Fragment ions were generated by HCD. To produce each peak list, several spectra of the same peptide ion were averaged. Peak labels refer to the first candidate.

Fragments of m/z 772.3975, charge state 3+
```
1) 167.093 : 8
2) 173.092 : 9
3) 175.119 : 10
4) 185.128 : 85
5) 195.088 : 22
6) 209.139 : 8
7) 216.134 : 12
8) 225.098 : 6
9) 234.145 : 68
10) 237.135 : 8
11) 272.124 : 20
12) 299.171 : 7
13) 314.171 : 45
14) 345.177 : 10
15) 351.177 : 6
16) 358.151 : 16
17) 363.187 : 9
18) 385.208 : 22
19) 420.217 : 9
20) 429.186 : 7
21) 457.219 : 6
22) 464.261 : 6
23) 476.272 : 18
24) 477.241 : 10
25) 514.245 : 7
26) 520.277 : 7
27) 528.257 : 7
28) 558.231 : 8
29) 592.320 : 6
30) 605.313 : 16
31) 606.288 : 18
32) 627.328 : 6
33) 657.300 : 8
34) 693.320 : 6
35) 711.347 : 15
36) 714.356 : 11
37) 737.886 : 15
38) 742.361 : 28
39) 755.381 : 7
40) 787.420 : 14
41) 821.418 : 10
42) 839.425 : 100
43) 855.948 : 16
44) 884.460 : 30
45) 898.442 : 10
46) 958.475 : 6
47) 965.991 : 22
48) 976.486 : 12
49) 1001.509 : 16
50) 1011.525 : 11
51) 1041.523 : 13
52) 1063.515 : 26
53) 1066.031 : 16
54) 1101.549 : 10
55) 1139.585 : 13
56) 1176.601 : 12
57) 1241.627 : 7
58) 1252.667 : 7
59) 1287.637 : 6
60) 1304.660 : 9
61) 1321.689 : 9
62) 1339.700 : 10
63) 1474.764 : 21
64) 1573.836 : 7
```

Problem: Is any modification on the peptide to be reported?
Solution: No reportable modification.

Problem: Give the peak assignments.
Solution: 234.145 y2 +SK, 363.187 y3 +E, 476.272 y4 +L, 839.425 y7 +PHE, 420.217 y7++, 976.486 y8 +H, 1063.515 y9 +S, 1176.601 y10 +I, 1304.660 y11 +Q, 1474.764 y13 +GI, 737.886 y13++, 884.460 y16++ +GHV, 965.991 y17++ +Y, 1001.509 y18++ +A, 1066.031 y19++ +E, 1101.549 y20++ +A, 185.128 b2 +LA, 314.171 b3 +E, 385.208 b4 +A, 898.442 b9, 1011.525 b10 +I, 1139.585 b11 +Q, 1252.667 b12 +I, 1339.700 b13 +S, 1041.523 b19++, 216.134 y2-H2O, 345.177 y3-H2O, 173.092 y3-H2O++, 821.418 y7-H2O, 958.475 y8-H2O, 1287.637 y11-NH3, 1321.689 b13-H2O, 167.093 int. GH-CO, 195.088 int. GH, 209.139 int. HV-CO, 225.098 int. SH, 237.135 int. HV, 272.124 int. AEA, 299.171 int. GIQ, 351.177 int. GHVG, 358.151 int. YGH, 429.186 int. AYGH, 457.219 int. YGHV, 477.241 int. PHEL, 606.288 int. PHELE, 693.320 int. PHELES

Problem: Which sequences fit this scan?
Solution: LAEAYGHVGIQISHPHELESK, 99%

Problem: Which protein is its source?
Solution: Acetolactate synthase isozyme 3 large subunit (ilvI, P00893), residues 507 to 527.

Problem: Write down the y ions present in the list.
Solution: y2, y3, y4, y7, y8, y9, y10, y11, y13, y16, y17, y18, y19 and y20.

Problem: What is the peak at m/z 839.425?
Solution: The peak at m/z 839.425 comes from y7, that is, the last 7 residues (PHELESK), charge 1+.